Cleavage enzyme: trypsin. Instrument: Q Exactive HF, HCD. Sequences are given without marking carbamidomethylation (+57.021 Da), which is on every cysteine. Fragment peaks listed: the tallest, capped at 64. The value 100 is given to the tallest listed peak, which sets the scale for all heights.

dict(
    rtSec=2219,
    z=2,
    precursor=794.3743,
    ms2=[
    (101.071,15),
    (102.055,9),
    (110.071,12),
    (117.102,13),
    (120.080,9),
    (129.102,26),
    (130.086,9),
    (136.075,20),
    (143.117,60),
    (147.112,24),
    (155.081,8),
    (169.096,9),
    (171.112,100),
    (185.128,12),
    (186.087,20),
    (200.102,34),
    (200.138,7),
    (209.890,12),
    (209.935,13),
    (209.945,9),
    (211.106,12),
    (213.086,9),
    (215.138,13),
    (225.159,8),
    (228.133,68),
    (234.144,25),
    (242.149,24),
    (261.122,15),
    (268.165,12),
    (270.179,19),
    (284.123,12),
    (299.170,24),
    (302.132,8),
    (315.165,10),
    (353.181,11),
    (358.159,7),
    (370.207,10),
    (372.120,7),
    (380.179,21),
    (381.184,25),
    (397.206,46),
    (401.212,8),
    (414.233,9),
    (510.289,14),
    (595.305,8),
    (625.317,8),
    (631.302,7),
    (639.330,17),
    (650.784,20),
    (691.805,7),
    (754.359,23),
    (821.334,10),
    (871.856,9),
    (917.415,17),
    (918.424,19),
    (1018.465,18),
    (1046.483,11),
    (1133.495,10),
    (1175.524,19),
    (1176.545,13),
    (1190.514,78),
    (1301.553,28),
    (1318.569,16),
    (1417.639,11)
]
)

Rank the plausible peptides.
AVVQGDTYDEIYSK (confident, 99%)

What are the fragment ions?
147.11 (y(1) +K); 234.14 (y(2) +S); 397.21 (y(3) +Y); 510.29 (y(4) +I); 639.33 (y(5) +E); 754.36 (y(6) +D); 917.42 (y(7) +Y); 1018.47 (y(8) +T); 1133.50 (y(9) +D); 1190.51 (y(10) +G); 1318.57 (y(11) +Q); 1417.64 (y(12) +V); 171.11 (b(2) +AV); 270.18 (b(3) +V); 129.10 (y(1)-H2O); 130.09 (y(1)-NH3); 380.18 (y(3)-NH3); 1301.55 (y(11)-NH3); 650.78 (y(11)-H2O^2+); 143.12 (a(2)); 186.09 (int(QG)); 200.14 (int(VQ-CO)); 228.13 (int(VQ)); 358.16 (int(DEI)); 101.07 (immonium Q); 102.06 (immonium E); 136.08 (immonium Y); 918.42 (y(7) M+1)

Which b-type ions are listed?
b2 and b3.

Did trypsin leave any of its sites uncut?
Missed sites: 0.